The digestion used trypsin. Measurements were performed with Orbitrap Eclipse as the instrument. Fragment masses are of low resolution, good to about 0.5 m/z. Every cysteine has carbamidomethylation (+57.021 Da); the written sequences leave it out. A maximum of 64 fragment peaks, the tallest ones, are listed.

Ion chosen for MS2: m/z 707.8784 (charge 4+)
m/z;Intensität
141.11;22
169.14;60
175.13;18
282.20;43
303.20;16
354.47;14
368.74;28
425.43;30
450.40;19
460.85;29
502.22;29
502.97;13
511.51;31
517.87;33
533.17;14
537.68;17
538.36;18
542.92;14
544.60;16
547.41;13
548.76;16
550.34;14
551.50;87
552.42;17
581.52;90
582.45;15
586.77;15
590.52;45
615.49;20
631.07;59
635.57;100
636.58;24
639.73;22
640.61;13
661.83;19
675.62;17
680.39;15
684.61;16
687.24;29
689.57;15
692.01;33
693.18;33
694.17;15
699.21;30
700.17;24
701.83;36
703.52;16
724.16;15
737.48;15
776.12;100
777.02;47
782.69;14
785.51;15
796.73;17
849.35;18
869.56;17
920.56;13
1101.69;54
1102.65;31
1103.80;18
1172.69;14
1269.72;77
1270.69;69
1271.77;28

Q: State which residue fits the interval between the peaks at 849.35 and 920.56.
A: The peaks are 71.21 apart, matching alanine (A) with residue mass 71.04.

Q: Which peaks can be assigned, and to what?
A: 141.11 = b(2)-H2O | 175.13 = y(1) | 303.20 = y(2) or b(4) | 368.74 = b(8)++ | 425.43 = b(9)++ | 460.85 = b(10)++ | 511.51 = b(11)++ | 517.87 = y(14)+++ | 547.41 = y(4) | 550.34 = b(6)-H2O | 551.50 = y(9)++ | 586.77 = y(10)++ | 590.52 = b(13)++ | 635.57 = y(11)++ | 639.73 = b(14)++ | 692.01 = y(12)++ | 703.52 = precursor-H2O++++ | 724.16 = b(16)++ | 776.12 = y(14)++ | 849.35 = b(9) | 920.56 = b(10) | 1101.69 = y(9) | 1102.65 = y(9) iso1 | 1172.69 = y(10) | 1269.72 = y(11) | 1270.69 = y(11) iso1

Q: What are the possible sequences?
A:
1. TGGSKHPAIATASVPALPAPETLNDEKR, firm, 99%

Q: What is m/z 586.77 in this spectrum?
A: What appears at m/z 586.77 is y(10)++, namely the last 10 residues (APETLNDEKR), charge 2+.

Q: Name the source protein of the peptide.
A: Transmembrane protein (TGME49_311230, A0A125YPQ0), residues 4511 to 4538.

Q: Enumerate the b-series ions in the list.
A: b8, b9, b10, b11, b13, b14 and b16.